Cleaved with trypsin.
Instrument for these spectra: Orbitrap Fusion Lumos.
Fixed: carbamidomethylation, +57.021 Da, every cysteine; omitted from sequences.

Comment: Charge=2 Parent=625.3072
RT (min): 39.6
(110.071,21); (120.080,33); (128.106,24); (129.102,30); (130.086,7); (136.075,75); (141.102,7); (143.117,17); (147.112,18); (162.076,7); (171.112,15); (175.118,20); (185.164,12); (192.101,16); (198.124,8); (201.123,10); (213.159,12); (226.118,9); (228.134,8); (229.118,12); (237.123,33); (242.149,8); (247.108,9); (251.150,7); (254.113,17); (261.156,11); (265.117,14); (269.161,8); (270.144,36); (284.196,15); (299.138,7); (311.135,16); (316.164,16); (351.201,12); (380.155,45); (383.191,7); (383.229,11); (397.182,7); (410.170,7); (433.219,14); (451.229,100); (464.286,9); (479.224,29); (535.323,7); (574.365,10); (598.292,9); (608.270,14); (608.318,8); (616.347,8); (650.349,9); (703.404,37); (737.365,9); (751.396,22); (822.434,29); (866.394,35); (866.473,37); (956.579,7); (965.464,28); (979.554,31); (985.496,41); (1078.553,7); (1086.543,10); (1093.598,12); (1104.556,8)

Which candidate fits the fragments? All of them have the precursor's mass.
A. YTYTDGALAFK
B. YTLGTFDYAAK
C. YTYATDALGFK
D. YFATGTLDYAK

C

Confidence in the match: almost certain
What each peak is: 147.112 y1, 351.201 y3, 464.286 y4, 535.323 y5, 650.349 y6, 751.396 y7, 822.434 y8, 985.496 y9, 1086.543 y10, 265.117 b2, 129.102 y1-18, 130.086 y1-17, 247.108 b2-18, 410.170 b3-18, 237.123 a2, 242.149 internal ALG, 120.080 immonium F, 136.075 immonium Y